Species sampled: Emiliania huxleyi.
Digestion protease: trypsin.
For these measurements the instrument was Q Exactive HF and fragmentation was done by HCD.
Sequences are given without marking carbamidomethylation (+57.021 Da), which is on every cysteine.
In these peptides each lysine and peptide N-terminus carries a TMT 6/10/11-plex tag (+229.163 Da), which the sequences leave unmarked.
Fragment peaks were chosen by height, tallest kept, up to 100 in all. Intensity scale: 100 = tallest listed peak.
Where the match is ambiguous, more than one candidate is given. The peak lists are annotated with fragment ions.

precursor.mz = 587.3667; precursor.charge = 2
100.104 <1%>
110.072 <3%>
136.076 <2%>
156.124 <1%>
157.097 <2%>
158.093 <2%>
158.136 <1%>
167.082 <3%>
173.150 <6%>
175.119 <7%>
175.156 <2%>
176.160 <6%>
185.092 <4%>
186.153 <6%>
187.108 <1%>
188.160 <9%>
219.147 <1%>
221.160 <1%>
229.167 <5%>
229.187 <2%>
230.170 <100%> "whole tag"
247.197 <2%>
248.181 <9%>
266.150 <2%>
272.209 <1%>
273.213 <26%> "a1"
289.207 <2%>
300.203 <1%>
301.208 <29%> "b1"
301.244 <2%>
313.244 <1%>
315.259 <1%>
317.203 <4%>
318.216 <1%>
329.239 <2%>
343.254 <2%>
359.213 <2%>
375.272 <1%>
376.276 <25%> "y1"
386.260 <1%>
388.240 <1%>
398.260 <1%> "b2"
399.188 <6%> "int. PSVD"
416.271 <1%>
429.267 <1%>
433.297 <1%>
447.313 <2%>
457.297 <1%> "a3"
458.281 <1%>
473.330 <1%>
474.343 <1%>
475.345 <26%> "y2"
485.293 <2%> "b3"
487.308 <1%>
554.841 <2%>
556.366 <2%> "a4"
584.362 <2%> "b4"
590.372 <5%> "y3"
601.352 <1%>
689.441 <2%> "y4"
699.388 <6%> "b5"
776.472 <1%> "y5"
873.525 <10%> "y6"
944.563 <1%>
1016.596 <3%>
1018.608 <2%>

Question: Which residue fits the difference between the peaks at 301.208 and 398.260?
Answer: The separation is 97.052, consistent with proline (P) at residue mass 97.053.

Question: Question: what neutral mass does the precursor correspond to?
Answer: 1172.719 Da, which is the difference m/z − 1.00728 multiplied by 2.

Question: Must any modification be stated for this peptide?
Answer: No, none.

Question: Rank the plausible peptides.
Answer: APSVDVK
Confidence: almost certain